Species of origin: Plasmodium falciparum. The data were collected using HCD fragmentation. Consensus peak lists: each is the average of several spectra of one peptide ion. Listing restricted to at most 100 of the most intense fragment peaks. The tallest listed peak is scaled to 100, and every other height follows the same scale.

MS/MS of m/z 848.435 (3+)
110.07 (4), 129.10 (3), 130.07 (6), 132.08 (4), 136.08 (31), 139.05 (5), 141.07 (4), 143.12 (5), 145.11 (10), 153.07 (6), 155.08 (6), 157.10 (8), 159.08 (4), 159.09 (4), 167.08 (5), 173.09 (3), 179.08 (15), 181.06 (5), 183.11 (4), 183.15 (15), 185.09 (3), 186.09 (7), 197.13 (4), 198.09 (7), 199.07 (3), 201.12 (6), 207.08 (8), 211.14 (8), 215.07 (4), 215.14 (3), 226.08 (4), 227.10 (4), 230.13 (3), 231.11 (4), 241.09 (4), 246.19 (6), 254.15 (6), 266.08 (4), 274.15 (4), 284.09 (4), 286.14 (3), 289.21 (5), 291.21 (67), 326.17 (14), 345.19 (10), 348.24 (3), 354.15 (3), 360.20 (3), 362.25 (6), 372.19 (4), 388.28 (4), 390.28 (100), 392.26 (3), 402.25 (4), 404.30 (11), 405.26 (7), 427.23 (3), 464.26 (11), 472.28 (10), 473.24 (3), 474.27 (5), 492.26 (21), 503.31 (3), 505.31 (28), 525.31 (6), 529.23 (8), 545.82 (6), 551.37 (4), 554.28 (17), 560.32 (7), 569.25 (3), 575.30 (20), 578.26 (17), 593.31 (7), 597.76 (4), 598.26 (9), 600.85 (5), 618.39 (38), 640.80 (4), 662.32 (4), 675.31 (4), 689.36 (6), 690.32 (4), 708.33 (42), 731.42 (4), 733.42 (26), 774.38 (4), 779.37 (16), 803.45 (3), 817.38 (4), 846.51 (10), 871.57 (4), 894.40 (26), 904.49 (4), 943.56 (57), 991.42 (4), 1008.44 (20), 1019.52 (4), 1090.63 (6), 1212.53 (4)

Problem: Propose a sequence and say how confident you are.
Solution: (itraq4)-EAFTDADNFGIQFPLDLDVK(itraq4) 99%

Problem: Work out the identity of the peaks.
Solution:
intact tag: 145.11
internal-PL-CO: 183.15
internal-PL: 211.14
b1: 274.15
y1: 291.21
internal-PLD: 326.17
b2: 345.19
y2: 390.28
a3: 464.26
y7++: 472.28
internal-FPLD: 473.24
b3: 492.26
y3: 505.31
y8++: 545.82
internal-PLDLD: 554.28
b4-H2O: 575.30
b4: 593.31
y4: 618.39
b5-H2O: 690.32
b5: 708.33
y5: 733.42
b6: 779.37
y6: 846.51
b7: 894.40
y7: 943.56
b8-NH3: 991.42
b8: 1008.44
y8: 1090.63
b10: 1212.53